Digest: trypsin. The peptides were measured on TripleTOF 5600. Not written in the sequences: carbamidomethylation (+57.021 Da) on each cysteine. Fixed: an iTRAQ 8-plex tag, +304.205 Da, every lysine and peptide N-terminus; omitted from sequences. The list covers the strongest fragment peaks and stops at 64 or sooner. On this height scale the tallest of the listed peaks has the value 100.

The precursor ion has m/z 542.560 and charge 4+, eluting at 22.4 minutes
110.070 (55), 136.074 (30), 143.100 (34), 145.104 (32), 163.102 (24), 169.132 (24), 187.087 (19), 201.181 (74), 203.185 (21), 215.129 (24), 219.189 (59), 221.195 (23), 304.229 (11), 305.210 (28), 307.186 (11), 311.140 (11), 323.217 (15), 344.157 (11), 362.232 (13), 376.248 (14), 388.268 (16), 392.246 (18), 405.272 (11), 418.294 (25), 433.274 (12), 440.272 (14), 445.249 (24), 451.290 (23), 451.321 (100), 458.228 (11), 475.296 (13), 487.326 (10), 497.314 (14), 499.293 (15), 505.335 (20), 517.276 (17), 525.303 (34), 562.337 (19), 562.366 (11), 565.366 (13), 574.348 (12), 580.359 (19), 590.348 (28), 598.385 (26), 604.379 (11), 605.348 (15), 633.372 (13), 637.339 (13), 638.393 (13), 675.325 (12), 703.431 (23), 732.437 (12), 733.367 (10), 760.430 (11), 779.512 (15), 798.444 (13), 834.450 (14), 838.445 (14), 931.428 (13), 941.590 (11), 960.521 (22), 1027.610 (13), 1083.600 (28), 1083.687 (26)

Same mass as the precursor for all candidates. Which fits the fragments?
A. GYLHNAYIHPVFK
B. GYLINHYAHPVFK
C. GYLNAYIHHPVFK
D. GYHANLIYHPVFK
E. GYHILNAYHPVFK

GYLHNAYIHPVFK, option A. How many b and y ions match? 7 for A, 5 for B, 5 for C, 5 for D and 4 for E.

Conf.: firm, 99%
Fragment matches: 451.321 [y1+], 110.070 [imm H], 525.303 [b2+], 136.074 [imm Y], 598.385 [y2+], 445.249 [b5++], 960.521 [b6+], 497.314 [a2+], 1027.610 [y6-NH3+], 638.393 [b3+], 362.232 [b1+]